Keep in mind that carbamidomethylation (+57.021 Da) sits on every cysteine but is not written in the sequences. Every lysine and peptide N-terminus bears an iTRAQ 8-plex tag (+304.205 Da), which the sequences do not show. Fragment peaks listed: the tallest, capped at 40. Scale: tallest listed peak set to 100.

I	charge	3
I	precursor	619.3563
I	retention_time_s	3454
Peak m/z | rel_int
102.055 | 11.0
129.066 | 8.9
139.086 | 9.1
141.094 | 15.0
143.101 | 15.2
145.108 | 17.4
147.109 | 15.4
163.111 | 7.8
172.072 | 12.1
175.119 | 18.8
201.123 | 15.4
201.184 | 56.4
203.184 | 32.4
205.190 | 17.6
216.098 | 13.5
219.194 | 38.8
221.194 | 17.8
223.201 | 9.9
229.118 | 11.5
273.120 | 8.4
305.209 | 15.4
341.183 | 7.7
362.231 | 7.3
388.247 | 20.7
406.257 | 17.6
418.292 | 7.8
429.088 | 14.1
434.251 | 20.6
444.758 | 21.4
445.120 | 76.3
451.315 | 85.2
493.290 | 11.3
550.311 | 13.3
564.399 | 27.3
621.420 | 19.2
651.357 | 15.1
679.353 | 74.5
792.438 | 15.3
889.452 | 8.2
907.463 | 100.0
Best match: TSGELDITNGLK [0.99]
Modified residues: only the fixed ones; Formula: C66[13C]14H138N20[15N]2O27; Theoretical neutral mass: 1855.0512 Da; Mass error: -2.2 ppm; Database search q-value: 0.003; Stretches of unproven order: I7-N9
Annotation: 907.463: b6; 451.315: y1; 679.353: b4; 564.399: y2; 621.420: y3; 406.257: b1; 305.209: whole tag; 792.438: b5; 651.357: a4; 550.311: b3; 493.290: b2; 102.055: imm. E; 273.120: int TNG; 889.452: b6-18

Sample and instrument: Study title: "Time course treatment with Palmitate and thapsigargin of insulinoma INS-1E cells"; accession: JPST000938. The analysed material came from Rattus rattus. Sample conditions: material: INS-1E insulinoma cells; strain: INS-1E. Protein cleavage by trypsin. Recorded with HCD fragmentation (instrument: LTQ Orbitrap Velos).